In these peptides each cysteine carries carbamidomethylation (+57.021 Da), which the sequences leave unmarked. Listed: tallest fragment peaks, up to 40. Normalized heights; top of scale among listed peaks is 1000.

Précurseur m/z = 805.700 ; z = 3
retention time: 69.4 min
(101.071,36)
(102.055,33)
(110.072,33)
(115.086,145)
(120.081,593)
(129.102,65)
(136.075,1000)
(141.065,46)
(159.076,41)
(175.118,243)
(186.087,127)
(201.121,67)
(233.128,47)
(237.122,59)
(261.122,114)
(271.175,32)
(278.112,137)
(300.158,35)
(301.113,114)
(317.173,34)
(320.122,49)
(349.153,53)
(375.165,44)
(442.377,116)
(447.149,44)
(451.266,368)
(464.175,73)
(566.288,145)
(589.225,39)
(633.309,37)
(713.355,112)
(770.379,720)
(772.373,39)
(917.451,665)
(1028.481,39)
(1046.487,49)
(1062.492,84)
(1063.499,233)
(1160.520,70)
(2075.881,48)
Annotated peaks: {"102.055": "E immonium", "115.086": "a2", "120.081": "F immonium", "136.075": "Y immonium", "141.065": "int GT-H2O", "159.076": "int GT", "175.118": "y1", "186.087": "int NA", "271.175": "y2-NH3", "278.112": "int YN", "301.113": "int NAD", "320.122": "int GFD", "451.266": "y3", "464.175": "int YNAD", "566.288": "y4", "589.225": "b6-NH3", "713.355": "y5", "770.379": "y6", "917.451": "y7", "1028.481": "y8-H2O", "1046.487": "y8", "1160.520": "y9"}
Candidate peptides:
1. AAYNADITYGTNNEFGFDYLR [0.90]
Intensity explained: 80%; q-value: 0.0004; Protein: Protein translocase subunit SecA (secA, A0AA87NRB2); Protein positions: 169-189; Precursor neutral mass: 2414.078 Da; Residues whose order the peaks leave open: A1-N12, Y19-L20

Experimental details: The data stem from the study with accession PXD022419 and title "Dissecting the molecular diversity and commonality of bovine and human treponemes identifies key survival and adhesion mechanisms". Recorded for this sample: material: cell pellet. Cleavage enzyme: trypsin. What were the spectra measured on? Q Exactive.